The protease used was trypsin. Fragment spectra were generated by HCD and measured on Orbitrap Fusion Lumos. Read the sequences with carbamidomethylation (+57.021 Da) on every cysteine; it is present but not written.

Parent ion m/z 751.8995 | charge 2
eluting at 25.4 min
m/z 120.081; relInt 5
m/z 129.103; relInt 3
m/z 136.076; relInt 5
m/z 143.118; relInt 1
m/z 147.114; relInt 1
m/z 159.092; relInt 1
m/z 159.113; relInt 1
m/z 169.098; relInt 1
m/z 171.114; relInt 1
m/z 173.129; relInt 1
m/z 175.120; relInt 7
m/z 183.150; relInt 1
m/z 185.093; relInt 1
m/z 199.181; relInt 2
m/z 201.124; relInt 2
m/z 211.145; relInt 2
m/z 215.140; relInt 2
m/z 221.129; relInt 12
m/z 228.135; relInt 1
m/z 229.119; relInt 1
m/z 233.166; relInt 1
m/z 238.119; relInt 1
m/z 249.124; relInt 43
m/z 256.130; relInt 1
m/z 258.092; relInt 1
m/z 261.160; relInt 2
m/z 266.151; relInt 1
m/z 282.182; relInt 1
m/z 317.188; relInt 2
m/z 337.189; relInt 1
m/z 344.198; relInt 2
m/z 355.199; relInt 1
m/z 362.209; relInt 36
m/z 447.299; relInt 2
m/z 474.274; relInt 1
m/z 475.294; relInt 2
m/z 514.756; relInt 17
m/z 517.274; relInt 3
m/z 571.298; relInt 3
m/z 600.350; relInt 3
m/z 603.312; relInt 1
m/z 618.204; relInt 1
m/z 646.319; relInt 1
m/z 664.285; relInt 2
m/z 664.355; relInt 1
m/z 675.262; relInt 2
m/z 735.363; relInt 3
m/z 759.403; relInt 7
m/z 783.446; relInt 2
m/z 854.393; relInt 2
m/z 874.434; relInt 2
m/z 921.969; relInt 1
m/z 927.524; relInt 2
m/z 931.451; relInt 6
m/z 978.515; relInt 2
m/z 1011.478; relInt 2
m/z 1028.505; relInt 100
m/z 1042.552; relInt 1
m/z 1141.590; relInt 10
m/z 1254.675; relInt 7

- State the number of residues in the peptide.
  Length: 13 residues.

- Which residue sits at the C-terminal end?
  Arginine, R.

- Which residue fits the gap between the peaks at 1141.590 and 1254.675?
  The observed gap, 113.085, agrees with the residue mass of leucine or isoleucine (L/I), 113.084.

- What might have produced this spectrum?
  TFLLPGDLENLDR (prob. 0.99)

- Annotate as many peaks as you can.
  1028.505 y9, 249.124 b2, 362.209 b3, 514.756 y9 2+, 221.129 a2, 1141.590 y10, 759.403 y6, 1254.675 y11, 175.120 y1, 931.451 y8, 120.081 immonium F, 571.298 y10 2+, 517.274 y4, 201.124 int DL-CO, 475.294 b4, 344.198 b3-H2O, 211.145 int LP, 874.434 y7, 1011.478 y9-NH3, 447.299 a4, 261.160 int FL, 183.150 int LP-CO, 646.319 y5, 233.166 int FL-CO, 228.135 int NL, 229.119 int DL